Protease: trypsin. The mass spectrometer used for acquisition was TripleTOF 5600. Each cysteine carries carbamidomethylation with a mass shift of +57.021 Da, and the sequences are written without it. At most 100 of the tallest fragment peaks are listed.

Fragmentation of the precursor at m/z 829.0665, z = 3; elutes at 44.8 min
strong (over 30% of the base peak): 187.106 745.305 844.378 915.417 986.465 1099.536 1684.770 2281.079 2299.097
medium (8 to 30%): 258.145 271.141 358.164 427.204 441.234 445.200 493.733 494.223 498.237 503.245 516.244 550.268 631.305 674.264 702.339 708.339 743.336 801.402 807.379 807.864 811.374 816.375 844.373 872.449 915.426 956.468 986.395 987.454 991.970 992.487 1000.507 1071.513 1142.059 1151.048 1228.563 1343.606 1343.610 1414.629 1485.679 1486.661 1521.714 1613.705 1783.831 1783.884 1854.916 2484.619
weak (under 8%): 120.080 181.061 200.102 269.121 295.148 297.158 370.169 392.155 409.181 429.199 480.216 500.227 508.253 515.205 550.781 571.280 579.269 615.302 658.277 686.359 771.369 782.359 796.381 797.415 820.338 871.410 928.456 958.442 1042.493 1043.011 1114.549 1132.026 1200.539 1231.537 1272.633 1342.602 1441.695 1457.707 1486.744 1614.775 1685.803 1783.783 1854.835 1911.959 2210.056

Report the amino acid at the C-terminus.
The residue is alanine (A).

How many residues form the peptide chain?
Residues: 27.

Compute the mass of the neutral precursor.
It comes to 2484.178 Da, via (m/z − 1.00728) × 3.

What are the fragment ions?
- 187.106: y_2+
- 200.102: int AQ
- 258.145: y_3+
- 271.141: int AAQ
- 429.199: int EEAV
- 493.733: b_10++
- 503.245: y_6+
- 550.268: b_11++
- 631.305: y_8+
- 674.264: b_6+
- 702.339: y_9+
- 743.336: b_15++
- 745.305: b_7+
- 801.402: y_10+
- 807.379: b_16++
- 844.378: b_8+
- 872.449: y_11+
- 915.417: b_9+
- 956.468: b_20++
- 986.465: b_10+
- 991.970: b_21++
- 1000.507: y_12+
- 1042.493: b_22++
- 1099.536: b_11+
- 1228.563: b_12+
- 1343.606: b_13+
- 1414.629: b_14+
- 1485.679: b_15+
- 1684.770: b_17+
- 1783.831: b_18+
- 1854.916: b_19+
- 2210.056: b_24-H2O+
- 2281.079: b_25-H2O+
- 2299.097: b_25+

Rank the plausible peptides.
DRGSEEAVAAIEDAAQAVAGATGSAPA
Confidence in the match: confident

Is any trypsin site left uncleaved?
It contains 1, located after R2.

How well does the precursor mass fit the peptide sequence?
Using the theoretical m/z of 829.0649, one obtains an error of +1.9 ppm.

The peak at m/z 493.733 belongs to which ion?
m/z 493.733: b_10++, the first 10 residues (DRGSEEAVAA), charge 2+.

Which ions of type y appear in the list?
y2, y3, y6, y8, y9, y10, y11 and y12.